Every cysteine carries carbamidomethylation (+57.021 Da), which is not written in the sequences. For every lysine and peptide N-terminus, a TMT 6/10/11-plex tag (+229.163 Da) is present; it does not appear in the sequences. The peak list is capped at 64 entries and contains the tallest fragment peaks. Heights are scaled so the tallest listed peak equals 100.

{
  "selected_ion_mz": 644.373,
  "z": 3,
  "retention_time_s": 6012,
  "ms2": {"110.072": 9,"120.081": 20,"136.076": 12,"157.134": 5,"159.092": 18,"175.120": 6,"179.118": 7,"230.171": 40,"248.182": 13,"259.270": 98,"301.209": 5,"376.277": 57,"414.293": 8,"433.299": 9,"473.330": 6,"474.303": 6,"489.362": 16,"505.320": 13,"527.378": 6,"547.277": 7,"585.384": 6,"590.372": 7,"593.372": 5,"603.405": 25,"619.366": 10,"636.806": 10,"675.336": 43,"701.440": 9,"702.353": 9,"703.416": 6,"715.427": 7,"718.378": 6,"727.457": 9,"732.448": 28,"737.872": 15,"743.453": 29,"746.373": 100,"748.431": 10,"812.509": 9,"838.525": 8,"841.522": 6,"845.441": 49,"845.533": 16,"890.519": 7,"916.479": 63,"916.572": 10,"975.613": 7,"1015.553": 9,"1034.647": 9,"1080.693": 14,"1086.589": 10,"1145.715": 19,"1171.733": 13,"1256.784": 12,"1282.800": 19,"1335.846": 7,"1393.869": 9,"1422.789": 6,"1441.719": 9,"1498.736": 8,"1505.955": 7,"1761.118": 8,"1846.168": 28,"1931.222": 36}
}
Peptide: GMEQAVAVAIENLK
Chance of being right: 99%
Modifications: only the fixed ones; Chemical formula: C79[13C]8H149N19[15N]2O25S; Monoisotopic mass: 1930.0963 Da; Cleavages seen: 11 of 13; Precursor neutral mass: 1930.097 Da
What each peak is:
mz,ion
746.37,b5+
916.48,b7+
376.28,y1+
845.44,b6+
675.34,b4+
230.17,tag ion
732.45,y4+
603.41,y3+
489.36,y2+
845.53,y5+
1256.78,y10+
1086.59,b9+
916.57,y6+
1015.55,b8+
547.28,b3+
715.43,y4-NH3+
718.38,a5+
593.37,y9++

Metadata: Species of origin: Bacillus subtilis PY79. The sample: strain: PY79; material: mature spores; extract: high pH reversed-phase peptide fraction; fraction: 6. Proteolytic enzyme: trypsin. What were the spectra measured on? Orbitrap Fusion.